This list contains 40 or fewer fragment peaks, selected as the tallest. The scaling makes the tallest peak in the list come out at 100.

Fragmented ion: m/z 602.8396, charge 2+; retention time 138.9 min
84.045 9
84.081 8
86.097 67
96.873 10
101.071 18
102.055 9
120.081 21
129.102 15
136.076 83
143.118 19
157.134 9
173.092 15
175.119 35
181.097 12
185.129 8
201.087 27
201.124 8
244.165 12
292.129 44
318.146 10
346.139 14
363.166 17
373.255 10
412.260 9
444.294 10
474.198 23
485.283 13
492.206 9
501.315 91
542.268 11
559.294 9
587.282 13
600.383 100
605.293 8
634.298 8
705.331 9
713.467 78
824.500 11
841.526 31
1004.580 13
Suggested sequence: EAYQLVGAVVR, 99%
Theoretical neutral mass: 1203.6612 Da | Bond coverage: 8 of 10
Fragment annotation:
84.045	Imm-E-H2O
86.097	Imm-L/I
101.071	Imm-Q
102.055	a1
136.076	Imm-Y
173.092	a2
175.119	y1
201.087	b2
292.129	int(YQ)
346.139	b3-H2O
363.166	int(AYQ)
373.255	y3
444.294	y4
474.198	b4-H2O
492.206	b4
501.315	y5
587.282	b5-H2O
600.383	y6
605.293	b5
713.467	y7
824.500	y8-NH3
841.526	y8
1004.580	y9

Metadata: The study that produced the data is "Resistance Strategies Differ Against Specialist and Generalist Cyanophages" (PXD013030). Recorded for this sample: organism: Synechococcus; treatment: cyanophage infection. Digestion enzyme: trypsin. The spectra come from Q Exactive, and fragmentation was by HCD.